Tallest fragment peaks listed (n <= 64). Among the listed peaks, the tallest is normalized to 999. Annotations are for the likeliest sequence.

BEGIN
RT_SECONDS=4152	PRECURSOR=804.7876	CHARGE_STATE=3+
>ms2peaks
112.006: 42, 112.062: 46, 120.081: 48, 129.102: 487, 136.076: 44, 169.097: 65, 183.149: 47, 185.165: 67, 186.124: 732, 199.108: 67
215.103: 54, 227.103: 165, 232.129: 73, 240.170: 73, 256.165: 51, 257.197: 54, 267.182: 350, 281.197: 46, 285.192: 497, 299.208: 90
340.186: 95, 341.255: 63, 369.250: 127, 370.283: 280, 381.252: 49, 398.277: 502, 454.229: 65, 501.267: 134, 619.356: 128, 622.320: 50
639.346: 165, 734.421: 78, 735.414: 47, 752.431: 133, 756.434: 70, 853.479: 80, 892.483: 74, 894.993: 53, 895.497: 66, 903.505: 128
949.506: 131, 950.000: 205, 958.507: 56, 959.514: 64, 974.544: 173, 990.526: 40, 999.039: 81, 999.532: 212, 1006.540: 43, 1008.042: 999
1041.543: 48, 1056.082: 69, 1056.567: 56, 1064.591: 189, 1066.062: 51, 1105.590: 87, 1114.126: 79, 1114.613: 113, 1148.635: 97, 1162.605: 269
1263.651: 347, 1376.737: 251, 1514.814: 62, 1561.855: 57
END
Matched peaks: 120.081: F immonium; 169.097: b2-NH3; 186.124: b2; 199.108: internal-PT; 215.103: y2-NH3; 227.103: internal-PE; 232.129: y2; 257.197: a3; 267.182: b3-H2O; 285.192: b3; 299.208: internal-GKL; 340.186: internal-IPE; 341.255: internal-KVI; 370.283: a4; 381.252: b4-NH3; 398.277: b4; 454.229: internal-PELN; 501.267: y5; 639.346: internal-PELNGK; 756.434: y7; 894.993: y17^2+; 895.497: y17^2+ 13C; 903.505: y8; 959.514: y18^2+; 974.544: y9; 999.039: y19-H2O^2+; 999.532: y19-NH3^2+; 1008.042: y19^2+; 1064.591: y20^2+; 1105.590: y10; 1114.126: y21^2+; 1162.605: y11; 1263.651: y12; 1376.737: y13; 1561.855: y15
Sequences that fit: {"GKVIPELNGKLTGMAFRVPTANV": "99%"}
PTMs: none; Formula: C108H182N30O30S; Theoretical neutral mass: 2411.3359 Da; Mass error: +2.1 ppm; Cleavages seen: 15 of 22; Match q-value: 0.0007; From protein: Glyceraldehyde-3-phosphate dehydrogenase (GAPDH, P04406); Location: 218-240; Taxon: Homo sapiens; Neutral mass: 2411.341 Da; Order not shown by the fragments: G1-K2, L7-N8, G9-K10, R17-V18, P19-A21, N22-V23

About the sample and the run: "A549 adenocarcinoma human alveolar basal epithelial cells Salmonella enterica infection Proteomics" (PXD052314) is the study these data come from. The study covers Escherichia coli and Homo sapiens. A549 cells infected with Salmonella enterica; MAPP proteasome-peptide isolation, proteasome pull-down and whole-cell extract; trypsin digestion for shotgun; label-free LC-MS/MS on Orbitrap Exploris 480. Conditions of this sample: strain: A549; material: cells. The peptides were analyzed without enzymatic digestion. How were the spectra acquired? On Orbitrap Exploris 480, using HCD.